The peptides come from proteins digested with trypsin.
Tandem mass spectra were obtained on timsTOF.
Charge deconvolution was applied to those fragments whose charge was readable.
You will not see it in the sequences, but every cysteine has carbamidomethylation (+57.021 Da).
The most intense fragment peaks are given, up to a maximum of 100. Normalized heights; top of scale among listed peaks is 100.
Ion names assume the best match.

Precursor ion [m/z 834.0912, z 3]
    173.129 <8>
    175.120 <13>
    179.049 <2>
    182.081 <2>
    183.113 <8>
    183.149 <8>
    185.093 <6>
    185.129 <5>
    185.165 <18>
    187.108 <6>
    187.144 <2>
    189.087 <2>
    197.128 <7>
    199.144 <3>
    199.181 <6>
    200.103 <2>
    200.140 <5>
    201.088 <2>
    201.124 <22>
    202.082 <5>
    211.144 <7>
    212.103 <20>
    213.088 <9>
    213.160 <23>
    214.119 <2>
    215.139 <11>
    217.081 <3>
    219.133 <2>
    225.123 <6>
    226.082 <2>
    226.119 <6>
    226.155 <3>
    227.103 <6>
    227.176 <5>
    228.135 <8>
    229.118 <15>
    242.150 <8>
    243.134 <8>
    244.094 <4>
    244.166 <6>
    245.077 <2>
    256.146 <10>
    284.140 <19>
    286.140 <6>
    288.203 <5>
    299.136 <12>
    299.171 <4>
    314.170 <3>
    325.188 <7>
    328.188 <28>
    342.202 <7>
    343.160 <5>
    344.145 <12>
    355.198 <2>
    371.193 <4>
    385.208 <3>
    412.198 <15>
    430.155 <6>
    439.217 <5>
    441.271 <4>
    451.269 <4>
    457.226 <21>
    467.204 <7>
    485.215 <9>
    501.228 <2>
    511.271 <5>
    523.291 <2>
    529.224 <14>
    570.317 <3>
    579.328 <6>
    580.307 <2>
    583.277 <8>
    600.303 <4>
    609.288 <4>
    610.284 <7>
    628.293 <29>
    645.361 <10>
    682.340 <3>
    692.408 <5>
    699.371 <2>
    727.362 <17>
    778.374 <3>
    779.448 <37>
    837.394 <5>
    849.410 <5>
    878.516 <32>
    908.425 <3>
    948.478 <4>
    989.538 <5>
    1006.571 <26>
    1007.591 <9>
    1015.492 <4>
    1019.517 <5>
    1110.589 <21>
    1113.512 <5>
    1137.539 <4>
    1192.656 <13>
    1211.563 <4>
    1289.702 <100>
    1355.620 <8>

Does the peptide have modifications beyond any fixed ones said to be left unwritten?
No, none to report.

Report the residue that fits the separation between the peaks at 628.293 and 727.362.
For a gap of 99.069, the match is valine (V), with residue mass 99.068.

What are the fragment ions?
* 175.120 = y1
* 199.144 = b2
* 214.119 = int VGG
* 226.082 = int GGE-H2O
* 244.094 = int GGE
* 286.140 = int DAV
* 288.203 = y2
* 299.136 = int PNS
* 343.160 = int VGGE
* 412.198 = int PWQ
* 451.269 = y3
* 485.215 = int PNSW
* 511.271 = int PWQV
* 579.328 = y4
* 600.303 = a7
* 610.284 = b7-H2O
* 628.293 = b7
* 645.361 = y10++
* 692.408 = y5
* 699.371 = a8
* 727.362 = b8
* 779.448 = y6
* 878.516 = y7
* 989.538 = y8-NH3
* 1006.571 = y8
* 1192.656 = y9
* 1211.563 = b12
* 1289.702 = y10

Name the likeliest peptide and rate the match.
- VVGGEDAVPNSWPWQVSLQYLR [confident, 99%]